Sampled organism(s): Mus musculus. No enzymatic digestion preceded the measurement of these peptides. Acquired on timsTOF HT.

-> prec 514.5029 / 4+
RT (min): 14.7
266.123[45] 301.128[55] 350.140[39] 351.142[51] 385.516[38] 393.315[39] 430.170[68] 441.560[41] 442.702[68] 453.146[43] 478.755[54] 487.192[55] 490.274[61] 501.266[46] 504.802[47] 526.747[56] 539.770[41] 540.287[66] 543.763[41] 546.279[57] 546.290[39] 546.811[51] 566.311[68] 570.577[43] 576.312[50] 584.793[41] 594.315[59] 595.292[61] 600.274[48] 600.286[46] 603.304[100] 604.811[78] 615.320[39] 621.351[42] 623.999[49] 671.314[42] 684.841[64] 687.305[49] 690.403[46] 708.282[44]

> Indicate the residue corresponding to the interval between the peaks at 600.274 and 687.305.
The difference is 87.031, which corresponds to serine (S), residue mass 87.032.

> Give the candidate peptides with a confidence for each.
#1 HYEGLSYNVDSLHQKHQ | 0.90

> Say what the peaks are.
266.123 = y2-H2O, 301.128 = b2, 430.170 = b3, 487.192 = b4, 540.287 = y4, 546.279 = y9(2+), 600.274 = b5, 603.304 = y10(2+), 684.841 = y11(2+), 687.305 = b6

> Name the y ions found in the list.
y4, y9, y10 and y11.

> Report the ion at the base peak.
The peak at m/z 603.304 is the ion y10(2+), which here means the last 10 residues (NVDSLHQKHQ), charge 2+.

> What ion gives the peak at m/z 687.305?
m/z 687.305 is identified as b6, representing the first 6 residues (HYEGLS), charge 1+.

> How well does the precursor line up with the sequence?
Calculation gives m/z 514.4974, hence an error of +10.6 ppm.